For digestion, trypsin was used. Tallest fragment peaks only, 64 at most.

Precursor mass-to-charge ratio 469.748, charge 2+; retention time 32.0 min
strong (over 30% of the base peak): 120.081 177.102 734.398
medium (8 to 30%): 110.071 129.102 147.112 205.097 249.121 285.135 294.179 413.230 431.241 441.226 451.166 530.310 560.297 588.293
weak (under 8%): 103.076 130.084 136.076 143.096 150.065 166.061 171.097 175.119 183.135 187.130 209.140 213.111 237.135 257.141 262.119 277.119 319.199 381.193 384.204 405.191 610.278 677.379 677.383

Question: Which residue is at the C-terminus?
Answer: Lysine (K)

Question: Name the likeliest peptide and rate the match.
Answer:
1. GFGFVHFK - high

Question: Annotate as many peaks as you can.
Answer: imm. H at 110.071, imm. F at 120.081, y1-H2O at 129.102, y1-NH3 at 130.084, y1 at 147.112, a2 at 177.102, b2 at 205.097, internal VH-CO at 209.140, internal VH at 237.135, internal HF-CO at 257.141, b3 at 262.119, internal HF at 285.135, y2 at 294.179, internal FVH at 384.204, y3-H2O at 413.230, y3 at 431.241, internal GFVH at 441.226, y4 at 530.310, y5 at 677.379, y6 at 734.398